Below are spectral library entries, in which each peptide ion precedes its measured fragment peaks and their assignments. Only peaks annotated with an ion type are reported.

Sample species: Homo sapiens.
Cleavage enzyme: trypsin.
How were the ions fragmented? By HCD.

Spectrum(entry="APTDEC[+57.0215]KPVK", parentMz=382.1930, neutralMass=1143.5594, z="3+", msms={129.102: (100, "y1-H2O"), 147.113: (38, "y1"), 343.236: (35, "y3"), 130.087: (32, "y1-NH3"), 976.477: (29, "y8"), 875.430: (24, "y7"), 760.401: (20, "y6"), 141.103: (19, "a2"), 488.747: (18, "y8++"), 537.274: (17, "y9++"), 443.176: (16, "internal PTDE"), 169.099: (15, "b2")})
Match confidence: 99%

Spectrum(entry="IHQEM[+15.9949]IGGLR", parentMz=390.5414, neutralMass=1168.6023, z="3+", msms={402.245: (100, "y4"), 175.118: (48, "y1"), 341.218: (33, "internal IGGL"), 508.252: (32, "b4"), 251.149: (24, "b2"), 515.328: (23, "y5"), 345.224: (16, "y3"), 379.207: (15, "b3"), 655.286: (13, "b5"), 288.203: (11, "y2"), 385.219: (11, "y4-NH3"), 158.092: (10, "y1-NH3"), 405.145: (8, "internal QEM[+15.9949]"), 228.134: (8, "internal IGG")})
Match confidence: 99%